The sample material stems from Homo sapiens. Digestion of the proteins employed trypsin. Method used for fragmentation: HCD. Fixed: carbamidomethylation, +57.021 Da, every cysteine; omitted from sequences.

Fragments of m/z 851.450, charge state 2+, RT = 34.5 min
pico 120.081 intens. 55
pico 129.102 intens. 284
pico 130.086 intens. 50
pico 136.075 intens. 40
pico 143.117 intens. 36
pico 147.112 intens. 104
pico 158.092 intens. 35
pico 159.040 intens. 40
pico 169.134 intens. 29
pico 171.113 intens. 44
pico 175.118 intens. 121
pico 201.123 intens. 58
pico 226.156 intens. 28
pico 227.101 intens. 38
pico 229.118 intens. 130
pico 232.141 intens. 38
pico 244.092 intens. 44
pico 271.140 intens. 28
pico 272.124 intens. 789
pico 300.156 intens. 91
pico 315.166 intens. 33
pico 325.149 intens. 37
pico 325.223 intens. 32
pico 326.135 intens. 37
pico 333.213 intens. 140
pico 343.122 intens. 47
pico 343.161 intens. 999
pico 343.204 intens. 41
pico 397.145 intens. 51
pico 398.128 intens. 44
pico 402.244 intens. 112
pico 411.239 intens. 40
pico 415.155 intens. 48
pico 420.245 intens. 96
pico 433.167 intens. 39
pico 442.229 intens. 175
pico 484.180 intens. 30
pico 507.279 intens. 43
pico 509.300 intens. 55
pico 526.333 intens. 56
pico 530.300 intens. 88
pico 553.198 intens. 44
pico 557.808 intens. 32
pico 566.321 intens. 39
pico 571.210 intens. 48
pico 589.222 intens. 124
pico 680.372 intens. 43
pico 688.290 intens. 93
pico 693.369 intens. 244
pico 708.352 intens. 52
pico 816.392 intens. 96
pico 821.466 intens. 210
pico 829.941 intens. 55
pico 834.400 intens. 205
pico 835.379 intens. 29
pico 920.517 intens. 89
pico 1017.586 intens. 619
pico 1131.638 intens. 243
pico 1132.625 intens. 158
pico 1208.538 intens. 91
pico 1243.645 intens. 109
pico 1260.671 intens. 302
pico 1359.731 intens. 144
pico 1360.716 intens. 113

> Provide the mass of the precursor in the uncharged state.
Neutral mass: 1700.885 Da; formula: (m/z − 1.00728) × 2.

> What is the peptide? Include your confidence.
[Carbamyl]-DLAVENPVKYQGLGR (confidence 99%)

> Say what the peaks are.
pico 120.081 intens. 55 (?)
pico 129.102 intens. 284 (?)
pico 130.086 intens. 50 (?)
pico 136.075 intens. 40 (imm(Y))
pico 143.117 intens. 36 (AV-CO internal)
pico 147.112 intens. 104 (?)
pico 158.092 intens. 35 (y1-NH3)
pico 159.040 intens. 40 (b1)
pico 169.134 intens. 29 (?)
pico 171.113 intens. 44 (AV internal)
pico 175.118 intens. 121 (y1)
pico 201.123 intens. 58 (VE-CO internal)
pico 226.156 intens. 28 (?)
pico 227.101 intens. 38 (?)
pico 229.118 intens. 130 (VE internal)
pico 232.141 intens. 38 (y2)
pico 244.092 intens. 44 (EN internal)
pico 271.140 intens. 28 (?)
pico 272.124 intens. 789 (b2)
pico 300.156 intens. 91 (AVE internal)
pico 315.166 intens. 33 (a3)
pico 325.149 intens. 37 (b3-H2O)
pico 325.223 intens. 32 (PVK internal)
pico 326.135 intens. 37 (?)
pico 333.213 intens. 140 (?)
pico 343.122 intens. 47 (?)
pico 343.161 intens. 999 (b3)
pico 343.204 intens. 41 (?)
pico 397.145 intens. 51 (?)
pico 398.128 intens. 44 (?)
pico 402.244 intens. 112 (y4)
pico 411.239 intens. 40 (y7 2+)
pico 415.155 intens. 48 (?)
pico 420.245 intens. 96 (?)
pico 433.167 intens. 39 (?)
pico 442.229 intens. 175 (b4)
pico 484.180 intens. 30 (?)
pico 507.279 intens. 43 (?)
pico 509.300 intens. 55 (y9 2+)
pico 526.333 intens. 56 (?)
pico 530.300 intens. 88 (y5)
pico 553.198 intens. 44 (?)
pico 557.808 intens. 32 (y10-NH3 2+)
pico 566.321 intens. 39 (y10 2+)
pico 571.210 intens. 48 (?)
pico 589.222 intens. 124 (?)
pico 680.372 intens. 43 (y12 2+)
pico 688.290 intens. 93 (?)
pico 693.369 intens. 244 (y6)
pico 708.352 intens. 52 (?)
pico 816.392 intens. 96 (?)
pico 821.466 intens. 210 (y7)
pico 829.941 intens. 55 (?)
pico 834.400 intens. 205 (?)
pico 835.379 intens. 29 (?)
pico 920.517 intens. 89 (y8)
pico 1017.586 intens. 619 (y9)
pico 1131.638 intens. 243 (y10)
pico 1132.625 intens. 158 (?)
pico 1208.538 intens. 91 (?)
pico 1243.645 intens. 109 (y11-NH3)
pico 1260.671 intens. 302 (y11)
pico 1359.731 intens. 144 (y12)
pico 1360.716 intens. 113 (?)

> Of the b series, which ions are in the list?
b1, b2, b3 and b4.